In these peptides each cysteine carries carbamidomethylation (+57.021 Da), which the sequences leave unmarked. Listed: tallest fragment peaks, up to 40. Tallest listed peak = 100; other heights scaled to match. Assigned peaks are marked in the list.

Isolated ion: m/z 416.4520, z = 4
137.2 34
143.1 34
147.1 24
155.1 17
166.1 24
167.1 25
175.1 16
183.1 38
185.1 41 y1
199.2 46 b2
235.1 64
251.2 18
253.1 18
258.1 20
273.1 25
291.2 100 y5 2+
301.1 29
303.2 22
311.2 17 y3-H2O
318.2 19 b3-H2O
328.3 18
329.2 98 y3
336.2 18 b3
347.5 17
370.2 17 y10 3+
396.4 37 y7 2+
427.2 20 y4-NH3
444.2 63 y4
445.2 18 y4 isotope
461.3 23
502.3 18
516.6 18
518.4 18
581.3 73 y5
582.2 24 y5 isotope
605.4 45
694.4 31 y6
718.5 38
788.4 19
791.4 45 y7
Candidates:
1) TPHYGSQTPLHDGSR(+10.01), 0.99
Formula: C64[13C]6H105N19[15N]4O24; Bond coverage: 9 of 14; Species: Homo sapiens; Order not fixed by the main ion series: T1-P2, Y4-G5, S6-T8, G13-S14

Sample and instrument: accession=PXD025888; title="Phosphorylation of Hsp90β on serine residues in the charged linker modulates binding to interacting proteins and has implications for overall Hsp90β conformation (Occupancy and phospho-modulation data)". The origin of the sample is Homo sapiens. The mass spectrometer was Orbitrap Fusion. Fragment masses are of low resolution, good to about 0.5 m/z.